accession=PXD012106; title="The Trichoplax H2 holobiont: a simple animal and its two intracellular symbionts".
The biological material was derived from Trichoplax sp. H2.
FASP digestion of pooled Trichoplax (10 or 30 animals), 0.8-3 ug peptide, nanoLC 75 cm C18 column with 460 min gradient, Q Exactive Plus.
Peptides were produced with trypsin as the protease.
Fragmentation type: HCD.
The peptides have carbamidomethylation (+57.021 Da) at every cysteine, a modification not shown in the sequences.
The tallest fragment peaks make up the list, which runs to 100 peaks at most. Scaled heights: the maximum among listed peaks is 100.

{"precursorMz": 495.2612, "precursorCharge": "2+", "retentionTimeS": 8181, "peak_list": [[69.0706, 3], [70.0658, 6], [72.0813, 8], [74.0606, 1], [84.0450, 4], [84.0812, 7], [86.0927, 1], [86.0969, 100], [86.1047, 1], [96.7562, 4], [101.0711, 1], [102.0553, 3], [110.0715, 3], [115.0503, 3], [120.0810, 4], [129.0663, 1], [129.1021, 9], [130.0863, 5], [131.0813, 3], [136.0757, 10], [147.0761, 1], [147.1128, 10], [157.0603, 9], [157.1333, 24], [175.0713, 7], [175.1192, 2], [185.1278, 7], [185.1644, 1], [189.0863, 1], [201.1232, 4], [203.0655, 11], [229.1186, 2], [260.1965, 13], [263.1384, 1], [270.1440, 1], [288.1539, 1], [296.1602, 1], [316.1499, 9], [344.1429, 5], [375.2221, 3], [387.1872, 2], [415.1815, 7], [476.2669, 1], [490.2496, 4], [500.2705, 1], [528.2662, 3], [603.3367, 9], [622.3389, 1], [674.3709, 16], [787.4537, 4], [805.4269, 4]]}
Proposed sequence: SDIAIDDIK, probability 0.50; or SDIAIDDLK, probability 0.50
Mass alone cannot separate the I and L versions.
Peaks accounted for for the leading candidate: y1 147.1128, y2 260.1965, y3 375.2221, y4 490.2496, y5 603.3367, y6 674.3709, y7 787.4537, b2 203.0655, b3 316.1499, b4 387.1872, b5 500.2705, y1-H2O 129.1021, y1-NH3 130.0863, a2 175.0713, a3 288.1539, int. IA-CO 157.1333, int. IA 185.1278, int. DI-CO 201.1232, int. DI 229.1186, int. IDD 344.1429, int. AIDD 415.1815, K-NH3 immonium 84.0812, L/I immonium 86.0969